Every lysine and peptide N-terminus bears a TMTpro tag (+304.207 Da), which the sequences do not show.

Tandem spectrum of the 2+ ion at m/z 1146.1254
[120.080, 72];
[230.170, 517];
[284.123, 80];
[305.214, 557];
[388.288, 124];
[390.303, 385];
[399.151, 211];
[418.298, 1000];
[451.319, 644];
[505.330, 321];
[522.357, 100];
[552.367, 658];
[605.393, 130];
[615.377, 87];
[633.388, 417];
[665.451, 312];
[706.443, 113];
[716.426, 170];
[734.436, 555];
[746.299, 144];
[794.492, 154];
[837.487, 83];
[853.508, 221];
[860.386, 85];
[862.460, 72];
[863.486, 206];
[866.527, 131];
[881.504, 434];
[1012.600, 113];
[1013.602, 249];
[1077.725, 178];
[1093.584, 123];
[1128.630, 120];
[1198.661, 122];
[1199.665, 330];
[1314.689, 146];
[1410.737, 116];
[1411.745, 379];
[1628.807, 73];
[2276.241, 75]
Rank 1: LSQTFPN(+0.98)ADFAEITK
How sure: 0.98
Alternatives: none found
PTMs: deamidation on N7 | Molecular formula: C92[13C]14H165N19[15N]4O32 | Theoretical neutral mass: 2290.2342 Da | Precursor error: +0.9 ppm | Matched intensity: 72% | Cleavages seen: 11 of 14 | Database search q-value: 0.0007 | Source protein: Albumin (Alb, P07724) | Position in protein: 243-257 | Taxon: Mus musculus | Measured neutral mass: 2290.236 Da | Residues the ladder does not order: P6-N7, A8-D9, F10-A11
Identified fragments: 120.080: Imm-F | 284.123: int(PN(+0.98)A) | 305.214: tag ion | 390.303: a1 | 399.151: int(PN(+0.98)AD) | 418.298: b1 | 451.319: y1 | 505.330: b2 | 552.367: y2 | 605.393: a3 | 615.377: b3-H2O | 633.388: b3 | 665.451: y3 | 706.443: a4 | 716.426: b4-H2O | 734.436: b4 | 794.492: y4 | 853.508: a5 | 863.486: b5-H2O | 881.504: b5 | 1012.600: y6 | 1093.584: b7 | 1198.661: y8 | 1410.737: y10

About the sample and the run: Source organism: Mus musculus. Recorded for this sample: strain: C57BL/6J; genotype: wild type; mixed in run: ages 6, 15, 24 and 30 months. Proteolysis: trypsin. Acquisition was done on Orbitrap Fusion Lumos.